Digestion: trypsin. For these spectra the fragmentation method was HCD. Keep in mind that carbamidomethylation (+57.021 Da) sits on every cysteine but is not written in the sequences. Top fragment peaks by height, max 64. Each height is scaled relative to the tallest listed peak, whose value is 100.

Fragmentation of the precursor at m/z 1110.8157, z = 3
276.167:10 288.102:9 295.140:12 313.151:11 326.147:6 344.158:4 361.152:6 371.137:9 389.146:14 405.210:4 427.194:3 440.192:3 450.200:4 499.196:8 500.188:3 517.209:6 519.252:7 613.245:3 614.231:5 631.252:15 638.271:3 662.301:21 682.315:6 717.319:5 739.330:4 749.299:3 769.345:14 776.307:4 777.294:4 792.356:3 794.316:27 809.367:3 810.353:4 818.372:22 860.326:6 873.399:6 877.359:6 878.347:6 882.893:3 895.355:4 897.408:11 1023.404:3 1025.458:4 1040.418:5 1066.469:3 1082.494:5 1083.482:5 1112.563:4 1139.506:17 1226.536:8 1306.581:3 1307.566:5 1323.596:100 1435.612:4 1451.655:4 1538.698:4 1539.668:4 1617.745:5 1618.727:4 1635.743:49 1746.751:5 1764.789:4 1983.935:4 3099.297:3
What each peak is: y12 (1323.596), y15 (1635.743), b6 (794.316), y15²⁺ (818.372), y12²⁺ (662.301), y10 (1139.506), b5 (631.252), b3 (389.146), y6 (769.345), int(QPS-H2O) (295.140), int(QPS) (313.151), y7 (897.408), y2 (276.167), b3-H2O (371.137), b2 (288.102), b4-H2O (499.196), y11 (1226.536), y4 (519.252), y5 (682.315), b4 (517.209), y16-H2O²⁺ (873.399), b7-H2O (877.359), int(NTQ-H2O) (326.147), a3 (361.152), y15-H2O (1617.745), y9 (1082.494), b5-NH3 (614.231), b8-H2O (1040.418), y13-H2O²⁺ (717.319), int(NTQ) (344.158), y15-NH3 (1618.727), b7 (895.355), y13 (1451.655), y3 (405.210), y8 (1025.458), int(TGYQ) (450.200), b6-NH3 (777.294), y14 (1538.698), b6-H2O (776.307), b5-H2O (613.245), b4-NH3 (500.188), y12-NH3 (1306.581), y15-H2O²⁺ (809.367), int(PSGGQ) (427.194)
Possible sequences:
#1 [Acetyl]-MNTQNYTYSTTGYQPSQPSGGQQSYNETR	0.99
Modifications: acetylation on the N-terminus
Chemical formula: C139H204N40O54S
Explained intensity: 86%
Cleavages seen: 20 of 28
Order taken from the database: M1-N2, Y8-Q14, T28-R29